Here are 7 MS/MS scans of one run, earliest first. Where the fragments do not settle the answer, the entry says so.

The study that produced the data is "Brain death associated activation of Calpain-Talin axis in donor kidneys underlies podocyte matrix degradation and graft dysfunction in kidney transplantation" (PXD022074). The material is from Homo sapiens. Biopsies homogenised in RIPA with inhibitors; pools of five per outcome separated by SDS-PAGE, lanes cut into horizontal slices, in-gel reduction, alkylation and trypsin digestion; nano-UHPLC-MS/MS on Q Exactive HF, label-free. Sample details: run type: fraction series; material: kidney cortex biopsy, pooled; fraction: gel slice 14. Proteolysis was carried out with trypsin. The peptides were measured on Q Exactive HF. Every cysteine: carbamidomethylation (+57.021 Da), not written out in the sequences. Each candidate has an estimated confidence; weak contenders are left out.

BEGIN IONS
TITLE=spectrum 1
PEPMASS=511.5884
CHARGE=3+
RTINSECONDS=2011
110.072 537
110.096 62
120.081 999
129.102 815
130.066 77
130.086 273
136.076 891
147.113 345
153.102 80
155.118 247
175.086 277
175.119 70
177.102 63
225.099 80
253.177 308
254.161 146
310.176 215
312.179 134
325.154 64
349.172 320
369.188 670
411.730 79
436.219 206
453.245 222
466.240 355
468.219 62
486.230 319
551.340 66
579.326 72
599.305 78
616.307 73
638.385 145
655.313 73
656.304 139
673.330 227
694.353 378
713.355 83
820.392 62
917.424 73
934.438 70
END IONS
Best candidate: [+26.0157]-KGPSGYGFNLHSDK [0.85]
Peak identities: 147.113 (y(1)), 349.172 (y(3)), 175.086 (y(3)^2), 486.230 (y(4)), 599.305 (y(5)), 713.355 (y(6)), 155.118 (b(1)), 453.245 (b(5)), 616.307 (b(6)), 673.330 (b(7)), 820.392 (b(8)), 934.438 (b(9)), 129.102 (y(1)-H2O), 130.086 (y(1)-NH3), 468.219 (y(4)-H2O), 436.219 (b(5)-NH3), 655.313 (b(7)-H2O), 656.304 (b(7)-NH3), 917.424 (b(9)-NH3), 225.099 (int(HS)), 110.072 (imm(H)), 120.081 (imm(F)), 136.076 (imm(Y))

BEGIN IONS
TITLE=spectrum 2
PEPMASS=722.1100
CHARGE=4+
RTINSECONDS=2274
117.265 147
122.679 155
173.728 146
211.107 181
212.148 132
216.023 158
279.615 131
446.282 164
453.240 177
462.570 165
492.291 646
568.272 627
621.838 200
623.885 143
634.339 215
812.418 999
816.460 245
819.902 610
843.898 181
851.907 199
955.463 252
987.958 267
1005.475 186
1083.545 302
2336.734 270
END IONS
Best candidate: KGFSEGLWEIENNPTVKASGYQSSQK picked at isotope +1 [0.55]
Peak identities: 955.463 (y(9)), 1083.545 (y(10)), 851.907 (b(15)^2)

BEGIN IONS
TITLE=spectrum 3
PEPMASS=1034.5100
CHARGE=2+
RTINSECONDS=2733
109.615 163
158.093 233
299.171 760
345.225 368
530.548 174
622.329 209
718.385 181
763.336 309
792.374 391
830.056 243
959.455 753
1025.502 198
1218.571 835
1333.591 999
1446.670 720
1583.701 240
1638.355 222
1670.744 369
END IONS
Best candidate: NALVSHLDGTTPVCE[+14.0157]DIGR [0.25] or NALVSHLDGTTPVCED[+14.0157]IGR [0.15]
Peak identities under the best match: 345.225 (y(3)), 763.336 (y(6)), 959.455 (y(8)), 1218.571 (y(11)), 1333.591 (y(12)), 1446.670 (y(13)), 792.374 (y(14)^2), 1670.744 (y(15)), 299.171 (b(3)), 622.329 (b(6)), 718.385 (b(7)-NH3), 158.093 (a(2)), 1025.502 (p-H2O^2)

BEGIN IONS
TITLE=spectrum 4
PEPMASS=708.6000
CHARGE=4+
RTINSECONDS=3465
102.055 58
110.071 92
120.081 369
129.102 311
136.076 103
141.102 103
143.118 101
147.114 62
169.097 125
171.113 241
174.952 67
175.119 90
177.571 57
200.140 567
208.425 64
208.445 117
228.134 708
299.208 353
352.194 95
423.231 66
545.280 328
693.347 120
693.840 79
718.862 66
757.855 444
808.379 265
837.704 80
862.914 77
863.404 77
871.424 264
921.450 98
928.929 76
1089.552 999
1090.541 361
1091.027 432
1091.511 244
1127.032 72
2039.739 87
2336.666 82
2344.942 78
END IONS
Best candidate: NIITHAPN[+0.9840]LDNIELYWNSYNNRR [0.75] or NIITHAPNLDNIELYWNSYNNRR picked at isotope +1 [0.10]
Peak identities under the best match: 175.119 (y(1)), 693.347 (y(10)^2), 757.855 (y(11)^2), 871.424 (y(13)^2), 928.929 (y(14)^2), 1091.511 (y(17)^2), 1127.032 (y(18)^2), 228.134 (b(2)), 1090.541 (b(10)), 862.914 (y(13)-NH3^2), 200.140 (a(2)), 352.194 (int(ITH)), 423.231 (int(ITHA)), 102.055 (imm(E)), 110.071 (imm(H)), 136.076 (imm(Y))

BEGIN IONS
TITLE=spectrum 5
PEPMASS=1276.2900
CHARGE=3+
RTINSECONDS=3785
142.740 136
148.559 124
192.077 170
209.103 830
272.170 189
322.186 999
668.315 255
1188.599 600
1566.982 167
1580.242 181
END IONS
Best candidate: AHLMSQPLAYHTPDCNKQGFIDLPEFPFGLEPR picked at isotope +1 [0.35] or AHLMSQPLAYHTPDCN[+0.9840]KQGFIDLPEFPFGLEPR [0.20] or AHLMSQPLAYHTPDCNKQ[+0.9840]GFIDLPEFPFGLEPR [0.05]
Peak identities under the best match: 272.170 (y(2)), 1188.599 (y(10)), 209.103 (b(2)), 322.186 (b(3)), 668.315 (b(6))

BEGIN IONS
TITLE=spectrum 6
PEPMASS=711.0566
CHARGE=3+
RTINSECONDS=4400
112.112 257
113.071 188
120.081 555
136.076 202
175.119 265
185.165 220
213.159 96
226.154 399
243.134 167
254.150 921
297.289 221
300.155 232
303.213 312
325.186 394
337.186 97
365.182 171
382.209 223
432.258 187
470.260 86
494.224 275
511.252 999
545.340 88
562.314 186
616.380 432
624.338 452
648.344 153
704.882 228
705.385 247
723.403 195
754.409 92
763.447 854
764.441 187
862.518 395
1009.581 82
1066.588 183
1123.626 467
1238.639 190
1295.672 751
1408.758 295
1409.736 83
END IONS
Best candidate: [+26.0157]-LNAGEIVIGDGGFVFALEKR [0.90]
Peak identities: 175.119 (y(1)), 303.213 (y(2)), 432.258 (y(3)), 545.340 (y(4)), 616.380 (y(5)), 763.447 (y(6)), 862.518 (y(7)), 1009.581 (y(8)), 1066.588 (y(9)), 1123.626 (y(10)), 562.314 (y(10)^2), 1238.639 (y(11)), 1295.672 (y(12)), 648.344 (y(12)^2), 1408.758 (y(13)), 704.882 (y(13)^2), 754.409 (y(14)^2), 254.150 (b(2)), 325.186 (b(3)), 382.209 (b(4)), 511.252 (b(5)), 624.338 (b(6)), 723.403 (b(7)), 365.182 (b(4)-NH3), 494.224 (b(5)-NH3), 112.112 (a(1)), 226.154 (a(2)), 705.385 (p-NH3^3), 185.165 (int(IV-CO)), 213.159 (int(IV)), 243.134 (int(EI)), 300.155 (int(GEI)), 120.081 (imm(F))

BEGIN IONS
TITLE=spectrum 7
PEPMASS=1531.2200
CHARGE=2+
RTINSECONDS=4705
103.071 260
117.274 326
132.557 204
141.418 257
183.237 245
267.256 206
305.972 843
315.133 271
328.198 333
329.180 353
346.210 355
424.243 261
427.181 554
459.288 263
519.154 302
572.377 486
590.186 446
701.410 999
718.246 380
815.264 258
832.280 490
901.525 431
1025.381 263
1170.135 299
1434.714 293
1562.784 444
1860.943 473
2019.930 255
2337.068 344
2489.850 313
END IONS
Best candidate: CDQDAQNPLSAGLQGACLMETVELLQAK picked at isotope +1 [0.85]
Peak identities: 346.210 (y(3)), 459.288 (y(4)), 572.377 (y(5)), 701.410 (y(6)), 901.525 (y(8)), 1434.714 (y(12)), 1562.784 (y(14)), 1860.943 (y(17)), 519.154 (b(4)), 590.186 (b(5)), 718.246 (b(6)), 832.280 (b(7)), 328.198 (y(3)-H2O), 329.180 (y(3)-NH3), 815.264 (b(7)-NH3), 1025.381 (b(9)-NH3)